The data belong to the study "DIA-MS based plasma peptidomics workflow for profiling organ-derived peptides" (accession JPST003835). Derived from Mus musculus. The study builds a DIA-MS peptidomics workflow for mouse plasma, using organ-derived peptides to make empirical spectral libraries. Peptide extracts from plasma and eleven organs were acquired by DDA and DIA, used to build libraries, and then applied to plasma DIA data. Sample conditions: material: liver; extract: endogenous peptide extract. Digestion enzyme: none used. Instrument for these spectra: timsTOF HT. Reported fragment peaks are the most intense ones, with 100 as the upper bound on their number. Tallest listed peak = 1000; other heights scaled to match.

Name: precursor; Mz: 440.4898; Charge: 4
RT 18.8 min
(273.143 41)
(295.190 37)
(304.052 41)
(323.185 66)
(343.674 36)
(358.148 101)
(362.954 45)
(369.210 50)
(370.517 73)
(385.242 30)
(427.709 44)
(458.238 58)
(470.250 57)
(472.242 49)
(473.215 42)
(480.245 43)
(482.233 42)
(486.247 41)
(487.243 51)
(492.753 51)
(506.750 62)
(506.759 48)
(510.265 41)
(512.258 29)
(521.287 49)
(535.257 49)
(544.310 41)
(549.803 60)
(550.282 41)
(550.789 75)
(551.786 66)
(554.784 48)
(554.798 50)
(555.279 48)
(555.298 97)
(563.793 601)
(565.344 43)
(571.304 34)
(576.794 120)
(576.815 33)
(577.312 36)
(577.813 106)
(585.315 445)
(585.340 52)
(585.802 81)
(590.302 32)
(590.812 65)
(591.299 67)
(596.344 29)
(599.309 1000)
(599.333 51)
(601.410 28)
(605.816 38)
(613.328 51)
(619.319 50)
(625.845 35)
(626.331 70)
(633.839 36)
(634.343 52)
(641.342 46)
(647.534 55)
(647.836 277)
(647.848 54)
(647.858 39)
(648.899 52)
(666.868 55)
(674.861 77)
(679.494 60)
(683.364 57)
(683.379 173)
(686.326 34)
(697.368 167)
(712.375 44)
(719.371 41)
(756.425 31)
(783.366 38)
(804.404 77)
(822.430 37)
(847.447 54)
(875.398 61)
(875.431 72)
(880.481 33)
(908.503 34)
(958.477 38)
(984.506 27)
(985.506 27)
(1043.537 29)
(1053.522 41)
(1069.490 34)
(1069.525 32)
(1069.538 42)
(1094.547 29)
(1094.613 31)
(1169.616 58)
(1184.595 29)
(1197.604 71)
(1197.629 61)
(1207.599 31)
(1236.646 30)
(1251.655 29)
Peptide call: KGHYAERVGAGAPVYLA
Assignment confidence: 99%
Mods: none
Elemental formula: C80H123N23O22
Calculated mass: 1757.9213 Da
From protein: Histone H2AX (H2ax, P27661)
Position in protein: 37-53
Species: Mus musculus
Precursor neutral mass: 1757.930 Da
Residues the ladder does not order: K1-H3, A5-E6, R7-A10, Y15-A17
Peak annotations:
599.31,b12 2+
563.79,b11 2+
647.84,b13 2+
697.37,b14 2+
358.15,internal-GHY
1197.60,b12
323.19,b3
1169.62,a12
554.78,b11-H2O 2+
555.28,b11-NH3 2+
1069.54,b10
486.25,b4
295.19,a3
686.33,b6
590.30,b12-H2O 2+